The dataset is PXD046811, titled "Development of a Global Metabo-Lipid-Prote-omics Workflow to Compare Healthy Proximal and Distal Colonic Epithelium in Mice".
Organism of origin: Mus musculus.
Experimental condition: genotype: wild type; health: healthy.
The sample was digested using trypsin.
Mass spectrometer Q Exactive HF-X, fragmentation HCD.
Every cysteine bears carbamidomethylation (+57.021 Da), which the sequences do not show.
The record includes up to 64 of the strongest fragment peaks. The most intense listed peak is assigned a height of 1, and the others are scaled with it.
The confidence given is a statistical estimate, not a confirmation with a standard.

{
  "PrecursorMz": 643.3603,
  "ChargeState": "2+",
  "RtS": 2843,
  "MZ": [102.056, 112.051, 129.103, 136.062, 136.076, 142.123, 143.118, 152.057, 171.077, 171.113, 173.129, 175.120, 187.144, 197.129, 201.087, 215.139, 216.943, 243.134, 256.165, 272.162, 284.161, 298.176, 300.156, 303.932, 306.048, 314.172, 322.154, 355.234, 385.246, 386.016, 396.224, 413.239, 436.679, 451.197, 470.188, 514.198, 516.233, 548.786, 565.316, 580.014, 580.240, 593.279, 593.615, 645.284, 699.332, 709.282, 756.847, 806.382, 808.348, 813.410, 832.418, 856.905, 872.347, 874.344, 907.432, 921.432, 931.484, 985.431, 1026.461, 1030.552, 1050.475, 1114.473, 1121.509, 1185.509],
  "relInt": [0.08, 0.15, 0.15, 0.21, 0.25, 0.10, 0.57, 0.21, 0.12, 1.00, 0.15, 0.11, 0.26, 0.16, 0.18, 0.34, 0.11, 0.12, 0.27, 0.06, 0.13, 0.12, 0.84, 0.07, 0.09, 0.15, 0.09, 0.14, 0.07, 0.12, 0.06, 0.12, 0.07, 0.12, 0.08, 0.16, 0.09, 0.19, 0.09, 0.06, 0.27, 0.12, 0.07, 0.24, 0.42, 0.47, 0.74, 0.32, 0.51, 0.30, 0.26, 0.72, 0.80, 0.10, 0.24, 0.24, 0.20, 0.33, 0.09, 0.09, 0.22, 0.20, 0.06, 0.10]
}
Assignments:
* 832.418 = y7
* 931.484 = y8 +V
* 1030.552 = y9 +V
* 565.316 = y10^2 +V
* 256.165 = b3 +GVV
* 355.234 = b4 +V
* 129.103 = a2
* 102.056 = imm E
Possible identities: {"GVVVVGVEDREK": "probable"}
Mods: none | Molecular formula: C55H96N16O19 | Calculated mass: 1284.7038 Da | Precursor error: +1.8 ppm | Share of listed intensity explained: 9% | Cleavages seen: 4 of 11 | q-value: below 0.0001 | Protein's organism: Mus musculus | Order not shown by the fragments: G1-V2, G6-K12
Probable second peptide in the scan: VAELYEEEM[Oxidation]R [z=2] - b2 171.113, y1 175.120, b3 300.156, y2 322.154, b4 413.239, y3 451.197, y4 580.240, y5 709.282, y6 872.347, y7 985.431, y8 1114.473, y9 1185.509